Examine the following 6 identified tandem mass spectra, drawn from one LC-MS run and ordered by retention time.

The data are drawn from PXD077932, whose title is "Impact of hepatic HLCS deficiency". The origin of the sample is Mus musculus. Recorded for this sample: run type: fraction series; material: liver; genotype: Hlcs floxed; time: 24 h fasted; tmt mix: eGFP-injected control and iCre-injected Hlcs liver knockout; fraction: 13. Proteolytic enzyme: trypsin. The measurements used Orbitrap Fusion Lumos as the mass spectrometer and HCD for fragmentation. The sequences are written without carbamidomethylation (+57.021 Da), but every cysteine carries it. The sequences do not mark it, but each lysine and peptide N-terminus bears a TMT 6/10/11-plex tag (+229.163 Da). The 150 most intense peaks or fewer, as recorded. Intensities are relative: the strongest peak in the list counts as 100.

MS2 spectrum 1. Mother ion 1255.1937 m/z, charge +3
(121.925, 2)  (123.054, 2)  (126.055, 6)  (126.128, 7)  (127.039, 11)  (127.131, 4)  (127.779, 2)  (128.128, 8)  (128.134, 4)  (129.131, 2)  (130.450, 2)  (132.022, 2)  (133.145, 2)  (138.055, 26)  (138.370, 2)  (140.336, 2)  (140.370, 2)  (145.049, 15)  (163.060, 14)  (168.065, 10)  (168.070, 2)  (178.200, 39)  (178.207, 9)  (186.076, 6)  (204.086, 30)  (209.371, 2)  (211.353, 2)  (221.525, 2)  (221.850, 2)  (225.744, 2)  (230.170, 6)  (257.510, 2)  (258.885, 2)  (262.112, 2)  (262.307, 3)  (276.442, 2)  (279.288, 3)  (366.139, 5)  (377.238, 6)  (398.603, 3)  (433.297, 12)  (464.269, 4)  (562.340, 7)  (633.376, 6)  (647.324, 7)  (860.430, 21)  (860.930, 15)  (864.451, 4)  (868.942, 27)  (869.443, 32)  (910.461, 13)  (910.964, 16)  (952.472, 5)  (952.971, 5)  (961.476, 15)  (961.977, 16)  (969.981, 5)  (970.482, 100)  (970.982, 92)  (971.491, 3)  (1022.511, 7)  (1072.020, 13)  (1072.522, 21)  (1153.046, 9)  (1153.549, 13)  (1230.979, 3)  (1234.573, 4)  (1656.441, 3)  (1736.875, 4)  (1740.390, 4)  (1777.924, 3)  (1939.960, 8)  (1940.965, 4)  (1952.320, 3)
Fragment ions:
- y2, 433.297
- y3, 562.340
- y4, 633.376
- y6, 864.451
- y8, 1022.511
- b1, 377.238
- b2, 464.269
- HexNAc fragment, 138.055
- HexNAc-2H2O, 168.065
- HexNAc-H2O, 186.076
- HexNAc, 204.086
- HexHexNAc, 366.139
- Y1^3, 647.324
- Y0^2, 868.942
- Y1^2, 970.482
- Y2^2, 1072.020
- Y3^2, 1153.046
- Y0, 1736.875
- Y1, 1939.960
- tag ion, 230.170
- reporter, 126.128
- reporter, 127.131
- reporter, 128.128
- reporter, 128.134
- reporter, 129.131
- Y0^2 isotope, 869.443
- Y1^2 isotope, 970.982
- Y1^2 2nd isotope, 971.491
- Y2^2 isotope, 1072.522
- Y3^2 isotope, 1153.549
- Y1 isotope, 1940.965
Best candidate: FSHN(+2026.69)GTCAAEGK - 90%
Calculated mass: 3762.5587 Da
Observed mass: 3762.559 Da

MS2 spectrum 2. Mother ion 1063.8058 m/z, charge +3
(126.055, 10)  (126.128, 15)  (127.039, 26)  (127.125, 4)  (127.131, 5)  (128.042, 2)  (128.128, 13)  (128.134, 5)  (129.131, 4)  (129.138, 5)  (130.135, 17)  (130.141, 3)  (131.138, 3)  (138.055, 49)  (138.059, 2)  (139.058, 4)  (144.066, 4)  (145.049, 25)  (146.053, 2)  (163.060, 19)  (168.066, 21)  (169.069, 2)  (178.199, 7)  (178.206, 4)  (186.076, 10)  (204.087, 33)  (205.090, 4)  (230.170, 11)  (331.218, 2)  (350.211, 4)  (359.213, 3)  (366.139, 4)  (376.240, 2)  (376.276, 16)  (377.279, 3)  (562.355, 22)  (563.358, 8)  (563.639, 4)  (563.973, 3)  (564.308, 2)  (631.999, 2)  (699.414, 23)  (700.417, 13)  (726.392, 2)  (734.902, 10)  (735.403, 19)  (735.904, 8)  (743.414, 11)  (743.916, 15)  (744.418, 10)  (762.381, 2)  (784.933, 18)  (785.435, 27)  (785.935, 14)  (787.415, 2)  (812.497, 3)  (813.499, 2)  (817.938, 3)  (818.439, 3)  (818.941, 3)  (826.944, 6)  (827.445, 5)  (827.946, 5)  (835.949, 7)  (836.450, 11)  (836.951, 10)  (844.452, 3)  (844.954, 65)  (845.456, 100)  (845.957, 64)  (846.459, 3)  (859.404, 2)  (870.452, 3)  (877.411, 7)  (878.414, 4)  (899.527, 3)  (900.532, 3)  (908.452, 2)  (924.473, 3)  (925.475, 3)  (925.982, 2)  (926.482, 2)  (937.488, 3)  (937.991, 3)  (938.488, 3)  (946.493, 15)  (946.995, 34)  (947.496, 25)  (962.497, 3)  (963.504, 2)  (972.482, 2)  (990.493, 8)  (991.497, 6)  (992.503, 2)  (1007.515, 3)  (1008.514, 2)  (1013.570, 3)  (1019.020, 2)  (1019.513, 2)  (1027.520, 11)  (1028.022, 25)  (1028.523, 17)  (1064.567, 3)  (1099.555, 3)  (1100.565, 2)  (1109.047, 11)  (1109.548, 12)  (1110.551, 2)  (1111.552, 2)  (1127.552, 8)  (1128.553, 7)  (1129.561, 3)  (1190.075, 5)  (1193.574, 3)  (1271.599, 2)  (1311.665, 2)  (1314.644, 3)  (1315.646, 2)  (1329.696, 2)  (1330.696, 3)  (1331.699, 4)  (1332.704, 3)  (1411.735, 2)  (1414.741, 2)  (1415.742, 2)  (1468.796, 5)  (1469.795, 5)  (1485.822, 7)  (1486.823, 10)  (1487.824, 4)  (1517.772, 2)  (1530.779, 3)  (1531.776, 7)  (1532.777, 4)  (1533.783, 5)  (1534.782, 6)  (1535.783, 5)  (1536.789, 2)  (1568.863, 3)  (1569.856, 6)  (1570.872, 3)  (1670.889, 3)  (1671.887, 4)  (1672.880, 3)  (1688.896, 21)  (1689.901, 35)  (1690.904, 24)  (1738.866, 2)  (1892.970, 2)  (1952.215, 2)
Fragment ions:
- y1, 376.276
- y2, 562.355
- y3, 699.414
- y3^2, 350.211
- y4, 812.497
- y5, 899.527
- y6, 1013.570
- b1, 359.213
- b5, 787.415
- b6, 924.473
- a1, 331.218
- HexNAc fragment, 138.055
- HexNAc fragment, 144.066
- HexNAc-2H2O, 168.066
- HexNAc-H2O, 186.076
- HexNAc, 204.087
- HexHexNAc, 366.139
- Y1^3, 563.639
- Y0^2, 743.414
- Y1^2, 844.954
- Y2^2, 946.493
- Y3^2, 1027.520
- Y0, 1485.822
- Y1, 1688.896
- tag ion, 230.170
- reporter, 126.128
- reporter, 127.125
- reporter, 127.131
- reporter, 128.128
- reporter, 128.134
- reporter, 129.131
- reporter, 129.138
- reporter, 130.135
- reporter, 130.141
- reporter, 131.138
- HexNAc fragment isotope, 139.058
- HexNAc-2H2O isotope, 169.069
- HexNAc isotope, 205.090
- y1 isotope, 377.279
- y2 isotope, 563.358
- Y1^3 isotope, 563.973
- Y1^3 2nd isotope, 564.308
- y3 isotope, 700.417
- Y0^2 isotope, 743.916
- Y0^2 2nd isotope, 744.418
- y4 isotope, 813.499
- Y1^2 isotope, 845.456
- Y1^2 2nd isotope, 845.957
- Y1^2 3rd isotope, 846.459
- y5 isotope, 900.532
- b6 isotope, 925.475
- b6 2nd isotope, 926.482
- Y2^2 isotope, 946.995
- Y2^2 2nd isotope, 947.496
- Y3^2 isotope, 1028.022
- Y3^2 2nd isotope, 1028.523
- Y0 isotope, 1486.823
- Y0 2nd isotope, 1487.824
- Y1 isotope, 1689.901
- Y1 2nd isotope, 1690.904
Best candidate: EN(+1702.58)NSIHWK isolated at M+1 - 90%
Calculated mass: 3187.3955 Da
Observed mass: 3188.396 Da (M+1 peak)

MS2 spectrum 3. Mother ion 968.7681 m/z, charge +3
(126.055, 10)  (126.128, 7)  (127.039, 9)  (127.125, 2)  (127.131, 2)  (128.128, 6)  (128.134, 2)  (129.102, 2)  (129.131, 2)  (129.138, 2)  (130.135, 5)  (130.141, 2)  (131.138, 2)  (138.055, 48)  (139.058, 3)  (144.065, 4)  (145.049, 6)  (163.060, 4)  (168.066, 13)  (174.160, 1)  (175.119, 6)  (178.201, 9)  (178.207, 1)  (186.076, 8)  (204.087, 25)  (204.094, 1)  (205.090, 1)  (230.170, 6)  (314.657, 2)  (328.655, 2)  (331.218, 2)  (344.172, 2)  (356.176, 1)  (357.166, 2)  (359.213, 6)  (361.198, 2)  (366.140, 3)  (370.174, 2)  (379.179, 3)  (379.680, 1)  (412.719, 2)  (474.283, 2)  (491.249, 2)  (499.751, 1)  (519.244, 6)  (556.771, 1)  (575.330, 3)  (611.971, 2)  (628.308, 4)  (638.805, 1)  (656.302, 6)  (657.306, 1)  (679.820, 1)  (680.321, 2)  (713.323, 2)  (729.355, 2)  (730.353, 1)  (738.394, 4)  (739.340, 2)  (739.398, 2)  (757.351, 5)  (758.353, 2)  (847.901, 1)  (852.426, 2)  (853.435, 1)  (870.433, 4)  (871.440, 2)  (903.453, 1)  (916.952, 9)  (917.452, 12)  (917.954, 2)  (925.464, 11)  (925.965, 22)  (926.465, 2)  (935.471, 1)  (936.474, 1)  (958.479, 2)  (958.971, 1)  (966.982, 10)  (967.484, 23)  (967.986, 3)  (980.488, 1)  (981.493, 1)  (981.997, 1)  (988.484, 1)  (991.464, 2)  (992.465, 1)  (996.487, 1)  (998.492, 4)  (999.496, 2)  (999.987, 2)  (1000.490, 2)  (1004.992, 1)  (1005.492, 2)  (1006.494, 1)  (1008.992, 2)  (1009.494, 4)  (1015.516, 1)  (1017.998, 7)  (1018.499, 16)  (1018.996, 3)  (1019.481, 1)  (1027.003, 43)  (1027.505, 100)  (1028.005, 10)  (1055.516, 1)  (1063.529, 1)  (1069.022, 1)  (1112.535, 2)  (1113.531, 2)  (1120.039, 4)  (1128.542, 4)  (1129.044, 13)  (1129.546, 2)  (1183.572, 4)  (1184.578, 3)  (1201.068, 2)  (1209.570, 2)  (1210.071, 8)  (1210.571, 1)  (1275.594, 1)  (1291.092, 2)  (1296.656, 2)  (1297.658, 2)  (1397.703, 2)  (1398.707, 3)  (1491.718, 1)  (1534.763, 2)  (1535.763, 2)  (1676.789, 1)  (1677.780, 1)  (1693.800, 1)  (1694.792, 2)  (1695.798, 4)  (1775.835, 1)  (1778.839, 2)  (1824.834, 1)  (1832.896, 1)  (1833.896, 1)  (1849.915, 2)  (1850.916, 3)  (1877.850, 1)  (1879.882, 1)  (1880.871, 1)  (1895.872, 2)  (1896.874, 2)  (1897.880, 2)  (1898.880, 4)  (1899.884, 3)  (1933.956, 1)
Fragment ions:
- y1, 175.119
- y2, 361.198
- y3, 474.283
- y4, 575.330
- y5, 738.394
- y7, 980.488
- b1, 359.213
- b2, 519.244
- b3, 656.302
- b3^2, 328.655
- b4, 757.351
- b4^2, 379.179
- b5, 870.433
- b6, 998.492
- b6^2, 499.751
- b7, 1112.535
- b7^2, 556.771
- b8, 1275.594
- y2-NH3, 344.172
- b4-H2O, 739.340
- b4-H2O^2, 370.174
- a1, 331.218
- a2, 491.249
- a3, 628.308
- a4, 729.355
- HexNAc fragment, 138.055
- HexNAc fragment, 144.065
- HexNAc-2H2O, 168.066
- HexNAc-H2O, 186.076
- HexNAc, 204.087
- HexHexNAc, 366.140
- Y0^2, 925.464
- Y1^2, 1027.003
- Y2^2, 1128.542
- Y3^2, 1209.570
- Y0, 1849.915
- tag ion, 230.170
- reporter, 126.128
- reporter, 127.125
- reporter, 127.131
- reporter, 128.128
- reporter, 128.134
- reporter, 129.131
- reporter, 129.138
- reporter, 130.135
- reporter, 130.141
- reporter, 131.138
- HexNAc fragment isotope, 139.058
- HexNAc isotope, 205.090
- b4^2 isotope, 379.680
- b3 isotope, 657.306
- a4 isotope, 730.353
- y5 isotope, 739.398
- b4 isotope, 758.353
- b5 isotope, 871.440
- Y0^2 isotope, 925.965
- Y0^2 2nd isotope, 926.465
- y7 isotope, 981.493
- b6 isotope, 999.496
- Y1^2 isotope, 1027.505
- Y1^2 2nd isotope, 1028.005
- b7 isotope, 1113.531
- Y0 isotope, 1850.916
Best candidate: ECHTIQN(+1054.37)YTLWR - 90%
Calculated mass: 2903.2844 Da
Observed mass: 2903.282 Da

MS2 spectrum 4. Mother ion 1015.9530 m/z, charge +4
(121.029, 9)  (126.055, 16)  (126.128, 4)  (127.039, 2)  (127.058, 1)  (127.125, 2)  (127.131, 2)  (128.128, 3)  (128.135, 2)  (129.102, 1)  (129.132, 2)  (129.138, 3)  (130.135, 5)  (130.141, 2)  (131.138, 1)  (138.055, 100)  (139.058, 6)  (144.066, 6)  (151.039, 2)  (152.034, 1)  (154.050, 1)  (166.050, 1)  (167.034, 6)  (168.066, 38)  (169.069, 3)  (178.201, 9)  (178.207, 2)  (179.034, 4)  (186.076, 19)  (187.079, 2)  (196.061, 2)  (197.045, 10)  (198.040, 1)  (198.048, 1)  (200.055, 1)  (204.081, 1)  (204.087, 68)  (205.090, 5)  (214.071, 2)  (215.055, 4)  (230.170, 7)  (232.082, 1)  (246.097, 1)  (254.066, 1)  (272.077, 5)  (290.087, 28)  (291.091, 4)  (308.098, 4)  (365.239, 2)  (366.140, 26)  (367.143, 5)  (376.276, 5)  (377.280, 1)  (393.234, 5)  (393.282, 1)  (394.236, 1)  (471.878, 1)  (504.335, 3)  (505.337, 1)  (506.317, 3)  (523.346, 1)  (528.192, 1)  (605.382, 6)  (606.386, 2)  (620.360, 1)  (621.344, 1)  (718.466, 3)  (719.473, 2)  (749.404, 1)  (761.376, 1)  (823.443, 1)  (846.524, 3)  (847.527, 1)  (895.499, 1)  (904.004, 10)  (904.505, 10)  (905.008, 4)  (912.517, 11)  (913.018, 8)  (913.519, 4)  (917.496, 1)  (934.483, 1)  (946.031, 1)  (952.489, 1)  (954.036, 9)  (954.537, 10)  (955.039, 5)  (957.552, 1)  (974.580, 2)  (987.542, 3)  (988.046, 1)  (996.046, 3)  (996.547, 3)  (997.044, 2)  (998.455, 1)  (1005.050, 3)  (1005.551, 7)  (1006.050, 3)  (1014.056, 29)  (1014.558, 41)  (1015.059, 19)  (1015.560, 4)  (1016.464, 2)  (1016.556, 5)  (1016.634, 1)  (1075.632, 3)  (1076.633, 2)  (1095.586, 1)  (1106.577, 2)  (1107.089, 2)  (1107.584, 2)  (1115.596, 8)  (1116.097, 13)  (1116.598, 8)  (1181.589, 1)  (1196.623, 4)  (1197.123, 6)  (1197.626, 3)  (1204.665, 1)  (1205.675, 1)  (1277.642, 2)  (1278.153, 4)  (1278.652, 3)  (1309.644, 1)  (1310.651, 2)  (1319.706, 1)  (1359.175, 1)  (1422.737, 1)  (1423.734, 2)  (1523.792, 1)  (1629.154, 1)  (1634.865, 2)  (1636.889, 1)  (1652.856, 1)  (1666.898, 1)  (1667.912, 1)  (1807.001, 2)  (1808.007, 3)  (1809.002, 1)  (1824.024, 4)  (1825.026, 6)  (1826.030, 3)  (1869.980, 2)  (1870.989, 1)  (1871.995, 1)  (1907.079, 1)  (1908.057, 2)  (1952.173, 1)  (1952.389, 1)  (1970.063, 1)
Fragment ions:
- y1, 376.276
- y2, 504.335
- y3, 605.382
- y4, 718.466
- y5, 846.524
- y6, 974.580
- y7, 1075.632
- y8, 1204.665
- b1, 393.234
- b2, 506.317
- b3, 620.360
- b4, 749.404
- b7, 1106.577
- a1, 365.239
- HexNAc fragment, 138.055
- HexNAc fragment, 144.066
- HexNAc-2H2O, 168.066
- HexNAc-H2O, 186.076
- HexNAc, 204.087
- NeuGc-H2O, 290.087
- NeuGc, 308.098
- HexHexNAc, 366.140
- Hex2HexNAc, 528.192
- Y0^2, 912.517
- Y1^2, 1014.056
- Y2^2, 1115.596
- Y3^2, 1196.623
- Y4^2, 1277.642
- Y0, 1824.024
- tag ion, 230.170
- reporter, 126.128
- reporter, 127.125
- reporter, 127.131
- reporter, 128.128
- reporter, 128.135
- reporter, 129.132
- reporter, 129.138
- reporter, 130.135
- reporter, 130.141
- reporter, 131.138
- HexNAc fragment isotope, 139.058
- HexNAc-2H2O isotope, 169.069
- HexNAc-H2O isotope, 187.079
- HexNAc isotope, 205.090
- NeuGc-H2O isotope, 291.091
- HexHexNAc isotope, 367.143
- y1 isotope, 377.280
- b1 isotope, 394.236
- y2 isotope, 505.337
- y3 isotope, 606.386
- y4 isotope, 719.473
- y5 isotope, 847.527
- Y0^2 isotope, 913.018
- Y0^2 2nd isotope, 913.519
- Y1^2 isotope, 1014.558
- Y1^2 2nd isotope, 1015.059
- Y1^2 3rd isotope, 1015.560
- y7 isotope, 1076.633
- b7 isotope, 1107.584
- Y2^2 isotope, 1116.097
- Y2^2 2nd isotope, 1116.598
- Y3^2 isotope, 1197.123
- Y3^2 2nd isotope, 1197.626
- y8 isotope, 1205.675
- Y4^2 isotope, 1278.153
- Y4^2 2nd isotope, 1278.652
- Y0 isotope, 1825.026
- Y0 2nd isotope, 1826.030
Best candidate: YLN(+2236.76)ETQQLTQK - 90%
Calculated mass: 4059.7817 Da
Observed mass: 4059.783 Da

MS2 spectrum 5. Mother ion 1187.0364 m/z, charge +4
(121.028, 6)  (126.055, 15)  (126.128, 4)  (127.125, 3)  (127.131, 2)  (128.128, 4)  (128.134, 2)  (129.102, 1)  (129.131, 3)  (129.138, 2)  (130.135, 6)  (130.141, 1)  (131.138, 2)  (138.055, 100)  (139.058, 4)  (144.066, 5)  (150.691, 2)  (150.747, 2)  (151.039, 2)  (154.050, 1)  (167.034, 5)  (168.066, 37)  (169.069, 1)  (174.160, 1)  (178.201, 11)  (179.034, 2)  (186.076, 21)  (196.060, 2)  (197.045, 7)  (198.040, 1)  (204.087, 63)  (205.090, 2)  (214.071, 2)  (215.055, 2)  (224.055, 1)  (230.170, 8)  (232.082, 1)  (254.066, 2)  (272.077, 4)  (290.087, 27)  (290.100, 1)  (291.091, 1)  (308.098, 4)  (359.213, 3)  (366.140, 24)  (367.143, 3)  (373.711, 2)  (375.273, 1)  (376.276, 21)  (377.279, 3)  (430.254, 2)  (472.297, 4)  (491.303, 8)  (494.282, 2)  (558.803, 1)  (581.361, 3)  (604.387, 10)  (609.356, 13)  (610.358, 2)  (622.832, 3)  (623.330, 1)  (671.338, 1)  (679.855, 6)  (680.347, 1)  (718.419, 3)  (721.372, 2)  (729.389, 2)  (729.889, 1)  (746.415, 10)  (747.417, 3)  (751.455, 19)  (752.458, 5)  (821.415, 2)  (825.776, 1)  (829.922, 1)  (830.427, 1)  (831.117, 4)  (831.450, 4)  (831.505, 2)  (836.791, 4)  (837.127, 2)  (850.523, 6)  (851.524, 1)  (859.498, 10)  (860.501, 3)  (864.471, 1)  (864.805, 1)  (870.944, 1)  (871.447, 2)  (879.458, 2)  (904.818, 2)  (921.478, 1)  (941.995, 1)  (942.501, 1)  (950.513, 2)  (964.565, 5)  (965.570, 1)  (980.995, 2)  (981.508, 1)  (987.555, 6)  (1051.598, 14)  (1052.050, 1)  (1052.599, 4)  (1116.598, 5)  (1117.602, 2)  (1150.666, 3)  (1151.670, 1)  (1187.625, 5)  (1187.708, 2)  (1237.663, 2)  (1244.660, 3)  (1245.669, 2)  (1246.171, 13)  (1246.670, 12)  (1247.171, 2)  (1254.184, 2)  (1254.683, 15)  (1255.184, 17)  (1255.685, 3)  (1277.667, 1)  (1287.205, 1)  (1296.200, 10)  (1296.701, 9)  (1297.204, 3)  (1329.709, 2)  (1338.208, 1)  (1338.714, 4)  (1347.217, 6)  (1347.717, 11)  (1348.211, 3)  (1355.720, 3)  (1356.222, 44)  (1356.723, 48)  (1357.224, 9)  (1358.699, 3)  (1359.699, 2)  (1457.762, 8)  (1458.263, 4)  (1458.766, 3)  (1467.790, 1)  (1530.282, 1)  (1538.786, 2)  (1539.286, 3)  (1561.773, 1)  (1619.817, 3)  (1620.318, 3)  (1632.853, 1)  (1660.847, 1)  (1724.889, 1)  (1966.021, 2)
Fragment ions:
- y1, 376.276
- y2, 491.303
- y3, 604.387
- y4, 751.455
- y5, 850.523
- y6, 964.565
- y7, 1051.598
- y8, 1150.666
- y14^2, 950.513
- b1, 359.213
- b2, 472.297
- b3, 609.356
- b4, 746.415
- b4^2, 373.711
- b5, 859.498
- b5^2, 430.254
- b6, 987.555
- b6^2, 494.282
- b7, 1116.598
- b7^2, 558.803
- b8, 1244.660
- b8^2, 622.832
- b9, 1358.699
- b9^2, 679.855
- b10, 1457.762
- b10^2, 729.389
- b12^2, 829.922
- b13^2, 879.458
- y12-NH3, 1632.853
- y14-NH3^2, 941.995
- b9-NH3^2, 671.338
- b12-NH3^2, 821.415
- b13-NH3^2, 870.944
- a3, 581.361
- a4, 718.419
- a5, 831.505
- HexNAc fragment, 138.055
- HexNAc fragment, 144.066
- HexNAc-2H2O, 168.066
- HexNAc-H2O, 186.076
- HexNAc, 204.087
- NeuGc-H2O, 290.087
- NeuGc, 308.098
- HexHexNAc, 366.140
- Y0^3, 836.791
- Y0^2, 1254.683
- Y1^2, 1356.222
- Y3^2, 1538.786
- Y4^2, 1619.817
- tag ion, 230.170
- reporter, 126.128
- reporter, 127.125
- reporter, 127.131
- reporter, 128.128
- reporter, 128.134
- reporter, 129.131
- reporter, 129.138
- reporter, 130.135
- reporter, 130.141
- reporter, 131.138
- HexNAc fragment isotope, 139.058
- HexNAc-2H2O isotope, 169.069
- HexNAc isotope, 205.090
- NeuGc-H2O isotope, 291.091
- HexHexNAc isotope, 367.143
- y1 isotope, 377.279
- b3 isotope, 610.358
- b8^2 isotope, 623.330
- b10^2 isotope, 729.889
- b4 isotope, 747.417
- y4 isotope, 752.458
- b12^2 isotope, 830.427
- Y0^3 isotope, 837.127
- y5 isotope, 851.524
- b5 isotope, 860.501
- b13-NH3^2 isotope, 871.447
- y14-NH3^2 isotope, 942.501
- y6 isotope, 965.570
- y7 isotope, 1052.599
- b7 isotope, 1117.602
- y8 isotope, 1151.670
- b8 isotope, 1245.669
- Y0^2 isotope, 1255.184
- Y0^2 2nd isotope, 1255.685
- Y1^2 isotope, 1356.723
- Y1^2 2nd isotope, 1357.224
- b9 isotope, 1359.699
- b10 isotope, 1458.766
- Y3^2 isotope, 1539.286
- Y4^2 isotope, 1620.318
Best candidate: ELHHLQEQN(+2236.76)VSNVFLDK - 90%
Calculated mass: 4744.1161 Da
Observed mass: 4744.116 Da

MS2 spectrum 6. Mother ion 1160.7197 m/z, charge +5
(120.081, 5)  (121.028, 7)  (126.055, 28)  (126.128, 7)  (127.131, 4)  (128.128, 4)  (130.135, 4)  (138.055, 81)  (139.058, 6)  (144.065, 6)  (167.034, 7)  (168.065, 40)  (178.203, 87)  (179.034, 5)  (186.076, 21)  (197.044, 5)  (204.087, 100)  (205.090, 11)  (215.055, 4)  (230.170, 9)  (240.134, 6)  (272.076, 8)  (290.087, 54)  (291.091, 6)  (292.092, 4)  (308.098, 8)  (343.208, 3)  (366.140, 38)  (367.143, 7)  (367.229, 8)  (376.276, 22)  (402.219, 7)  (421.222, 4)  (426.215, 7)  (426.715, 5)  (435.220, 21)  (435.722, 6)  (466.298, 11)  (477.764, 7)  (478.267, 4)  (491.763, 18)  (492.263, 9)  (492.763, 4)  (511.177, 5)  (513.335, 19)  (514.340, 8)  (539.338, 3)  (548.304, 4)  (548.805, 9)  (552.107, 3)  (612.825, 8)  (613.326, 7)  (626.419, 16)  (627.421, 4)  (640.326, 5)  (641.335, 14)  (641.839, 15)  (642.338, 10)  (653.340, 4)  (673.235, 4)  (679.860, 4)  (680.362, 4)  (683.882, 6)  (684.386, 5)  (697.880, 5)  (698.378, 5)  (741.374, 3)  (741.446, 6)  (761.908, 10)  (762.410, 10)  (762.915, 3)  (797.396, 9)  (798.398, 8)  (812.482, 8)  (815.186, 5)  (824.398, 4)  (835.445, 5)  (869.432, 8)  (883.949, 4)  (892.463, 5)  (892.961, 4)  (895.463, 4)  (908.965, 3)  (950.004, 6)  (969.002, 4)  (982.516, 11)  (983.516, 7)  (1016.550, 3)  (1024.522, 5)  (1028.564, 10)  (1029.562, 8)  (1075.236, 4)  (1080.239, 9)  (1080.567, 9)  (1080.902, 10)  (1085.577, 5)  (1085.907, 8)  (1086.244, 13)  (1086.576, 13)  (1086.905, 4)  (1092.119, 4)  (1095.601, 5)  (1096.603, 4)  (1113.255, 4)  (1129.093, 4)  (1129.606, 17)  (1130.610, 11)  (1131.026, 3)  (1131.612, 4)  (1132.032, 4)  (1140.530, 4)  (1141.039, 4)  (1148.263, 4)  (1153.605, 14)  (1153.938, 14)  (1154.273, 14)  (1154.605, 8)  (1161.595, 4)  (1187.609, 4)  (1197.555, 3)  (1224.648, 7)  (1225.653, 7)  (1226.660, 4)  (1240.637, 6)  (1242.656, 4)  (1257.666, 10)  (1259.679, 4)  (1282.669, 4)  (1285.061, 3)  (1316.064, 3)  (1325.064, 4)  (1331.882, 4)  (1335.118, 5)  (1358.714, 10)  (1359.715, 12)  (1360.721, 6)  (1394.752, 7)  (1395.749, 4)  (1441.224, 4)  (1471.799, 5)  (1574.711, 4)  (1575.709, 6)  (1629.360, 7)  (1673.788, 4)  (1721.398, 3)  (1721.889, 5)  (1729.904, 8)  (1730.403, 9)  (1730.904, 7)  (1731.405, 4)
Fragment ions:
- y1, 376.276
- y2, 513.335
- y3, 626.419
- y4, 741.446
- y5, 812.482
- b2, 402.219
- b4, 640.326
- b5, 741.374
- b6, 869.432
- b6^2, 435.220
- b7, 982.516
- b7^2, 491.763
- b8, 1095.601
- b8^2, 548.304
- b9, 1224.648
- b9^2, 612.825
- b10^2, 641.335
- b11, 1394.752
- b11^2, 697.880
- b12^2, 761.908
- b13^2, 835.445
- b14^2, 892.463
- y22-H2O^2, 1359.715
- b6-H2O^2, 426.215
- b14-NH3^2, 883.949
- b21-H2O^2, 1240.637
- HexNAc fragment, 138.055
- HexNAc fragment, 144.065
- HexNAc-2H2O, 168.065
- HexNAc-H2O, 186.076
- HexNAc, 204.087
- NeuGc-H2O, 290.087
- NeuGc, 308.098
- HexHexNAc, 366.140
- Y0^3, 1080.239
- Y1^2, 1721.398
- immonium F, 120.081
- tag ion, 230.170
- reporter, 126.128
- reporter, 127.131
- reporter, 128.128
- reporter, 130.135
- HexNAc fragment isotope, 139.058
- HexNAc isotope, 205.090
- NeuGc-H2O isotope, 291.091
- HexHexNAc isotope, 367.143
- b6-H2O^2 isotope, 426.715
- b6^2 isotope, 435.722
- b7^2 isotope, 492.263
- b7^2 2nd isotope, 492.763
- y2 isotope, 514.340
- b9^2 isotope, 613.326
- y3 isotope, 627.421
- b10^2 isotope, 641.839
- b10^2 2nd isotope, 642.338
- b11^2 isotope, 698.378
- b12^2 isotope, 762.410
- b12^2 2nd isotope, 762.915
- b14^2 isotope, 892.961
- b7 isotope, 983.516
- Y0^3 isotope, 1080.567
- Y0^3 2nd isotope, 1080.902
- b8 isotope, 1096.603
- b9 isotope, 1225.653
- b9 2nd isotope, 1226.660
- b11 isotope, 1395.749
- Y1^2 isotope, 1721.889
Best candidate: GDTHTQILEGLQFN(+2560.87)LTQTAEADIHK - 90%
Calculated mass: 5798.5715 Da
Observed mass: 5798.562 Da